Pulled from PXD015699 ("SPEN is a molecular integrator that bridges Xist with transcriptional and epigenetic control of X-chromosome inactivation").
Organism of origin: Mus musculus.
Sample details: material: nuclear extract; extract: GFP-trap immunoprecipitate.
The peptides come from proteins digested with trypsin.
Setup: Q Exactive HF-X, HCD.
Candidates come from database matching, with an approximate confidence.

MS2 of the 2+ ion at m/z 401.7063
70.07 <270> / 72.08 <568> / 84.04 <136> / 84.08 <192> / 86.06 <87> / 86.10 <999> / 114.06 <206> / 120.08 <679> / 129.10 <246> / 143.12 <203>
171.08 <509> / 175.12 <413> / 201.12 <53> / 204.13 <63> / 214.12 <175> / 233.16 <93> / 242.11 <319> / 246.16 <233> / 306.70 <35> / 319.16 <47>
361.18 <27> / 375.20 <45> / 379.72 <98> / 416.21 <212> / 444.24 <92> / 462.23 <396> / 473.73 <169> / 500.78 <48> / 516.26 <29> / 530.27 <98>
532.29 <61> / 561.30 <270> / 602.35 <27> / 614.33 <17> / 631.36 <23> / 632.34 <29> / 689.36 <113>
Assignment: [Acetyl]-AGAVSEAR
Chance of being right: 99%
Theoretical neutral mass: 801.3981 Da
Error: -0.0 ppm
Bonds covered: 7 of 7
Organism: Mus musculus
Precursor neutral mass: 801.398 Da
Ions assigned: {"72.08": "V immonium", "171.08": "b2+", "175.12": "y1+", "462.23": "y4+", "242.11": "b3+", "561.30": "y5+", "246.16": "y2+", "114.06": "b1+", "214.12": "a3+", "84.04": "E-H2O immonium", "689.36": "y7+", "86.06": "a1+", "375.20": "y3+", "632.34": "y6+"}